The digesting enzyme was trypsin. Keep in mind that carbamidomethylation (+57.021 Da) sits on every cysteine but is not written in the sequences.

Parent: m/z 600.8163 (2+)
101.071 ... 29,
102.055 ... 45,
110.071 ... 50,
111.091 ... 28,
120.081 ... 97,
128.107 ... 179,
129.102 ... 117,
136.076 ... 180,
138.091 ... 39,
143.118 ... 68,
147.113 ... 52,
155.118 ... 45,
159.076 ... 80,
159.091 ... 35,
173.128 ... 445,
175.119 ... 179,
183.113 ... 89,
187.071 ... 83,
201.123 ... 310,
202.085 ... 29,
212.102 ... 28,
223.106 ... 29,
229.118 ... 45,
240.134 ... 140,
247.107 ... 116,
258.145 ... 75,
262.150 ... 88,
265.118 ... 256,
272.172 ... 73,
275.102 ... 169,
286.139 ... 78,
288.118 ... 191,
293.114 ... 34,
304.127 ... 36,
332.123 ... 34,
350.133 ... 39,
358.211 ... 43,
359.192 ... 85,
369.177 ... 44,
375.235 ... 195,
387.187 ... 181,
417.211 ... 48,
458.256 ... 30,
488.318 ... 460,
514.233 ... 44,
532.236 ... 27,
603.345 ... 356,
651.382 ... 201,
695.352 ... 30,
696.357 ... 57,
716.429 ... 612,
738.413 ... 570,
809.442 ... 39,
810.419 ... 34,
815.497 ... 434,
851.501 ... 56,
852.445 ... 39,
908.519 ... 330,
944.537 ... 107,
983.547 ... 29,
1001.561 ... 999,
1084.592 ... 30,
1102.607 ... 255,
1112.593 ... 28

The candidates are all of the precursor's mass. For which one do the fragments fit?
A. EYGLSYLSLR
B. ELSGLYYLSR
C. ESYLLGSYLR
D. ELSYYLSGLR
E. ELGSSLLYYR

The answer is A. Looking at matched b and y ions, we get 9 for A, 4 for B, 1 for C, 1 for D and 2 for E.

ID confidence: firm
Marked peaks: 102.055 a1; 136.076 Y immonium; 175.119 y1; 265.118 a2; 275.102 b2-H2O; 293.114 b2; 332.123 b3-H2O; 350.133 b3; 358.211 y3-NH3; 375.235 y3; 488.318 y4; 532.236 b5-H2O; 651.382 y5; 738.413 y6; 851.501 y7; 908.519 y8
Further peaks fit a co-eluting peptide: VTGEVLDILSR, 2+, precursor 601.34. Ions: 201.123 b2; 258.145 b3; 262.150 y2; 387.187 b4; 603.345 y5; 716.429 y6; 815.497 y7; 944.537 y8; 1001.561 y9; 1102.607 y10